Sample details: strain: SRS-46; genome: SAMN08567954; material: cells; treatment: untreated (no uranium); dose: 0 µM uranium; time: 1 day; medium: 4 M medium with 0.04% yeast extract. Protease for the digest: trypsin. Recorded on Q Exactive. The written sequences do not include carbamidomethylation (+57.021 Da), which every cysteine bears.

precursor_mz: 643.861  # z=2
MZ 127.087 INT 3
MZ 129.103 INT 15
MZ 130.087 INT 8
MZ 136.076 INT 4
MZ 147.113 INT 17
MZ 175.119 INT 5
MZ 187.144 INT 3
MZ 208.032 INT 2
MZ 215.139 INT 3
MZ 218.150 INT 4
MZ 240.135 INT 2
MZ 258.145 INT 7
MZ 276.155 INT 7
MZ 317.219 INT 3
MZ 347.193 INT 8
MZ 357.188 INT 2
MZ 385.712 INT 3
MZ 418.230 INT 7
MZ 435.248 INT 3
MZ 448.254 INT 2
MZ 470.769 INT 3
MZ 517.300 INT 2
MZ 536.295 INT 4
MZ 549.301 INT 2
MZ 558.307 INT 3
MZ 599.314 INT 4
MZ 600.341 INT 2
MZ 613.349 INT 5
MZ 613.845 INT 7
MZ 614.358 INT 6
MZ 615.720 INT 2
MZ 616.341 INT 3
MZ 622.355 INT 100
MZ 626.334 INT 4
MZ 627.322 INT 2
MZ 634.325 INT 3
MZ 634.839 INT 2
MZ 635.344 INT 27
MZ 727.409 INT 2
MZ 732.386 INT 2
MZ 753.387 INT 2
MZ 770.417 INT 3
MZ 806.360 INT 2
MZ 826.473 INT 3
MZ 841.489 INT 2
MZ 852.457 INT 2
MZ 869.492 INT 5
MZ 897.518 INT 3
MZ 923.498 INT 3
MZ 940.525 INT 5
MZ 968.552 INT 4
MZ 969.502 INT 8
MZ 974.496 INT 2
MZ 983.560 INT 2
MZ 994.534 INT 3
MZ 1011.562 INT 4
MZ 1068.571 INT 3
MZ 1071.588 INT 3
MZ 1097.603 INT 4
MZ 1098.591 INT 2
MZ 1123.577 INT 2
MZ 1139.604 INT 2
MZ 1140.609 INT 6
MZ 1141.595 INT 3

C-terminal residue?
Lysine (K).

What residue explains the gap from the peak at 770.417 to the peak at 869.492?
They sit 99.075 apart, and that matches valine (V) (residue mass 99.068).

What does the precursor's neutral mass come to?
1285.707 Da, where the mass equals 2 times (m/z − 1.00728).

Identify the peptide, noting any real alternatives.
- RAELEK[Carbamyl]VAAEK - probable

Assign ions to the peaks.
y(1)-H2O (129.103), y(1)-NH3 (130.087), y(1) (147.113), y(2)-H2O (258.145), y(2) (276.155), y(3) (347.193), b(3) (357.188), b(6) 2+ (385.712), y(4) (418.230), b(7) 2+ (435.248), b(8) 2+ (470.769), y(5) (517.300), b(5) (599.314), prec-NH3 2+ (635.344), b(6)-NH3 (753.387), b(6) (770.417), a(7) (841.489), b(7)-NH3 (852.457), b(7) (869.492), b(8)-NH3 (923.498), b(8) (940.525), a(9) (983.560), b(9)-NH3 (994.534), b(9) (1011.562), b(10)-NH3 (1123.577), b(10) (1140.609)

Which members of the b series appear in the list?
b3, b5, b6, b7, b8, b9 and b10.

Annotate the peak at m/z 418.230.
The m/z 418.230 peak is y(4), meaning the last 4 residues (AAEK), charge 1+.

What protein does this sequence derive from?
Large ribosomal subunit protein bL9 (rplI, A0A102HZM2, Burkholderia ubonensis), residues 51 to 61 (not unique: other genes encoding it, 1).